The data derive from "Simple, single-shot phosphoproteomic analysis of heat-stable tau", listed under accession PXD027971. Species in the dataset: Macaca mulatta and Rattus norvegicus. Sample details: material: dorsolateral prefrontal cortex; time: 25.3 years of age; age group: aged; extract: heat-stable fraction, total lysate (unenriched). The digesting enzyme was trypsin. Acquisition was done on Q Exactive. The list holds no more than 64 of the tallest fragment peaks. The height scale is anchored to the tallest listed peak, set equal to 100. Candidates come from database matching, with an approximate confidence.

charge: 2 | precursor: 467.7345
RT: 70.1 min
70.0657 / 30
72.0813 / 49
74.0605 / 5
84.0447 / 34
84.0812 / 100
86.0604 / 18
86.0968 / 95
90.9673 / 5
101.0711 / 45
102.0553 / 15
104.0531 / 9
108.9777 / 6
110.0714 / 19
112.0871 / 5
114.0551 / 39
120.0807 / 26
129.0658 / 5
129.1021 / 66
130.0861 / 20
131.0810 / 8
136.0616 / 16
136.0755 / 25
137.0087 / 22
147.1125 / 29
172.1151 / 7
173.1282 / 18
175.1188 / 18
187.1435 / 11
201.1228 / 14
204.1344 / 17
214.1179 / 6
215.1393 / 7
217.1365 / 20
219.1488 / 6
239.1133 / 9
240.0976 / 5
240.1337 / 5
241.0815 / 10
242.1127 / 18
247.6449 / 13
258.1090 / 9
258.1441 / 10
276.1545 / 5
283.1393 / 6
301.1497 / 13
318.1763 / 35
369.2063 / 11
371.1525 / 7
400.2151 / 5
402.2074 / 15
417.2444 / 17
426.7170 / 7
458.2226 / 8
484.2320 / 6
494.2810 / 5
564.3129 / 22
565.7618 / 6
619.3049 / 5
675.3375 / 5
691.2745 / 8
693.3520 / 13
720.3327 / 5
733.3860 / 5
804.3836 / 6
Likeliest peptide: (ac)-AQEFVNGK
Estimated probability: 99%
Modifications: acetylation on the N-terminus | Formula: C41H63N11O14 | Monoisotopic mass: 933.4556 Da | Matched intensity: 56% | Measured neutral mass: 933.454 Da
Annotated peaks:
70.0657 / 30 ?
72.0813 / 49 imm(V)
74.0605 / 5 ?
84.0447 / 34 imm(E-H2O)
84.0812 / 100 imm(K-NH3)
86.0604 / 18 a1
86.0968 / 95 ?
90.9673 / 5 ?
101.0711 / 45 imm(Q)
102.0553 / 15 imm(E)
104.0531 / 9 ?
108.9777 / 6 ?
110.0714 / 19 ?
112.0871 / 5 ?
114.0551 / 39 b1
120.0807 / 26 imm(F)
129.0658 / 5 ?
129.1021 / 66 y1-H2O
130.0861 / 20 y1-NH3
131.0810 / 8 ?
136.0616 / 16 ?
136.0755 / 25 ?
137.0087 / 22 ?
147.1125 / 29 y1
172.1151 / 7 ?
173.1282 / 18 ?
175.1188 / 18 ?
187.1435 / 11 ?
201.1228 / 14 ?
204.1344 / 17 y2
214.1179 / 6 a2
215.1393 / 7 ?
217.1365 / 20 ?
219.1488 / 6 ?
239.1133 / 9 ?
240.0976 / 5 ?
240.1337 / 5 ?
241.0815 / 10 ?
242.1127 / 18 b2
247.6449 / 13 ?
258.1090 / 9 ?
258.1441 / 10 ?
276.1545 / 5 ?
283.1393 / 6 ?
301.1497 / 13 y3-NH3
318.1763 / 35 y3
369.2063 / 11 ?
371.1525 / 7 b3
400.2151 / 5 y4-NH3
402.2074 / 15 y7-H2O^2
417.2444 / 17 y4
426.7170 / 7 ?
458.2226 / 8 ?
484.2320 / 6 ?
494.2810 / 5 ?
564.3129 / 22 y5
565.7618 / 6 ?
619.3049 / 5 ?
675.3375 / 5 y6-H2O
691.2745 / 8 ?
693.3520 / 13 y6
720.3327 / 5 ?
733.3860 / 5 ?
804.3836 / 6 y7-NH3